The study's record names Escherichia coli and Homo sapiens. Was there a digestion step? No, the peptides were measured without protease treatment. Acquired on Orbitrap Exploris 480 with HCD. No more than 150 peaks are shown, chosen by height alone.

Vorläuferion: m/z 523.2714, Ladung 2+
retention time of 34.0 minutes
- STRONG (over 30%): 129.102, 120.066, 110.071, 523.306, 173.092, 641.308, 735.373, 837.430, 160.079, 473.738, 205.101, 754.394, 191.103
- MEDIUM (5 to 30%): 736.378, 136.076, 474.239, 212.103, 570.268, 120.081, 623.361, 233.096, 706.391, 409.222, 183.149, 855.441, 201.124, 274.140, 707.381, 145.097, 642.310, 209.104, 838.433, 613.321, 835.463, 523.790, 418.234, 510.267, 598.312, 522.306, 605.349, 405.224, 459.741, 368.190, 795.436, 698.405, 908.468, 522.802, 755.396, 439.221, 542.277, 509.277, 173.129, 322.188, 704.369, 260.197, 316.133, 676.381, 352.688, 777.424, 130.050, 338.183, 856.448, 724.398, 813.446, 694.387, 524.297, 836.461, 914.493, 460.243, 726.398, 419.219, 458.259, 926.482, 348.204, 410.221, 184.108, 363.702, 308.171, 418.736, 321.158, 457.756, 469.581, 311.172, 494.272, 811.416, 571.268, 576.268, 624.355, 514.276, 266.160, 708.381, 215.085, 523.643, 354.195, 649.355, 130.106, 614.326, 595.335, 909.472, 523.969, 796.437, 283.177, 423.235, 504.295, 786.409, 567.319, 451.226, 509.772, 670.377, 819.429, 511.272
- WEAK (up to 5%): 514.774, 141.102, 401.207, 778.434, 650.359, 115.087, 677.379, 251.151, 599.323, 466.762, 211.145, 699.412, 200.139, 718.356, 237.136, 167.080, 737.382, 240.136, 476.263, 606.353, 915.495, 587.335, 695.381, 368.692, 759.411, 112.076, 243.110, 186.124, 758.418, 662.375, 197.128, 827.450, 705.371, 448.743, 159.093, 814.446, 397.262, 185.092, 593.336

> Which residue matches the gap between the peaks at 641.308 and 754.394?
Peak-to-peak difference 113.086; matches leucine or isoleucine (L/I), residue mass 113.084.

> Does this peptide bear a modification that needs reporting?
The answer is no.

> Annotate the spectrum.
y1 = 120.066, y2 = 191.103, y8 = 813.446, y9 = 914.493, y9++ = 457.756, b2 = 233.096, b5 = 570.268, b6 = 641.308, b6++ = 321.158, b7 = 754.394, b8 = 855.441, b9 = 926.482, y2-H2O = 173.092, y3-H2O = 274.140, y5-H2O = 458.259, y7-H2O = 694.387, y8-H2O = 795.436, y9-H2O++ = 448.743, b2-H2O = 215.085, b3-H2O = 316.133, b8-H2O = 837.430, b8-H2O++ = 419.219, b9-H2O = 908.468, a2 = 205.101, a5 = 542.277, a7 = 726.398, a8 = 827.450, int TV-CO = 173.129, int TV = 201.124, int HA = 209.104, int VH = 237.136, int VHA = 308.171, int HAI = 322.188, int TVH = 338.183, int TVHA = 409.222, int HAIT = 423.235, H immonium = 110.071, int TVHA iso1 = 410.221, b5 iso1 = 571.268, b6 iso1 = 642.310, b7 iso1 = 755.396, y8-H2O iso1 = 796.437, y8 iso1 = 814.446, b8-H2O iso1 = 838.433, b8 iso1 = 856.448, b9-H2O iso1 = 909.472, y9 iso1 = 915.495

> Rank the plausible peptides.
1) MTTVHAITAT (prob. 0.99)